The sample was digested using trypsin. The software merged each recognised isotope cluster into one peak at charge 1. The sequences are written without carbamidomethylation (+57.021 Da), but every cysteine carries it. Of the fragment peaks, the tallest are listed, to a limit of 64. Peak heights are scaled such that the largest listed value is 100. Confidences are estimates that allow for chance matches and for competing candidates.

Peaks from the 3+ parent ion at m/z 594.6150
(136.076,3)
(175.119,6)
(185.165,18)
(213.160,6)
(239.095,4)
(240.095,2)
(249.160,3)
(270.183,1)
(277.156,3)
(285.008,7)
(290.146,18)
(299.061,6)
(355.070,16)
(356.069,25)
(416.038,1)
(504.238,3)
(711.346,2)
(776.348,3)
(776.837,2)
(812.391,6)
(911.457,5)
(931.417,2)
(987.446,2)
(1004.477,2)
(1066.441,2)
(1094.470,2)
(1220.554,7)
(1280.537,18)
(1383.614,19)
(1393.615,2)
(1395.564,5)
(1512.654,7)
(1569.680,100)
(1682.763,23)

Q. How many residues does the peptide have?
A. A total of 16 residues.

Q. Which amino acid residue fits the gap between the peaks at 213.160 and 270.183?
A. The observed gap, 57.023, agrees with the residue mass of glycine (G), 57.021.

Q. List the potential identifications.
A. VLGEYSEATGRDVDDR (almost certain)

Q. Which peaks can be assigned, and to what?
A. y1 +R at 175.119; y2 +D at 290.146; y4 +VD at 504.238; y9 at 1004.477; y11 +SE at 1220.554; y12 +Y at 1383.614; y13 +E at 1512.654; y14 +G at 1569.680; y15 +L at 1682.763; b2 +VL at 213.160; b3 +G at 270.183; y9-NH3 at 987.446; y14-NH3++ at 776.837; a2 at 185.165; imm. Y at 136.076